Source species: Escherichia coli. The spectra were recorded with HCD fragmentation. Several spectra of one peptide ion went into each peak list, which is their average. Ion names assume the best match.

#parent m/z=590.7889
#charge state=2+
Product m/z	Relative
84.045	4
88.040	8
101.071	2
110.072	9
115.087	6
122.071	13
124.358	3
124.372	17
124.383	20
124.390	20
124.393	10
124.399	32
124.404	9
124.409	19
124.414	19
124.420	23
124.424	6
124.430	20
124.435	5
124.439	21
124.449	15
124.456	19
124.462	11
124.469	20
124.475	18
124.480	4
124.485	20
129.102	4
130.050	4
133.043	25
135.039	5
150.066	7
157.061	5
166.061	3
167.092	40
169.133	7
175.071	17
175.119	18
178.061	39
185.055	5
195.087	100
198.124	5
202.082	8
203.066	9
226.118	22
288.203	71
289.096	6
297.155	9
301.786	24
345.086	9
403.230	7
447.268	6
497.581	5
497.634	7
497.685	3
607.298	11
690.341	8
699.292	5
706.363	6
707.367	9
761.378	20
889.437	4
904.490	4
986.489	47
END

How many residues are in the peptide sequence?
Length: 11 residues.

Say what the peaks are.
m/z 84.05: imm(Q-NH3)
m/z 88.04: imm(D)
m/z 101.07: imm(Q)
m/z 110.07: imm(H)
m/z 167.09: a2
m/z 175.12: y1
m/z 195.09: b2
m/z 288.20: y2
m/z 297.16: int PQA
m/z 403.23: y3
m/z 690.34: y6
m/z 761.38: y7
m/z 889.44: y8
m/z 986.49: y9

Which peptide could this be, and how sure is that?
GHPQATADDIR
Confidence: near certain

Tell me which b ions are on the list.
b2.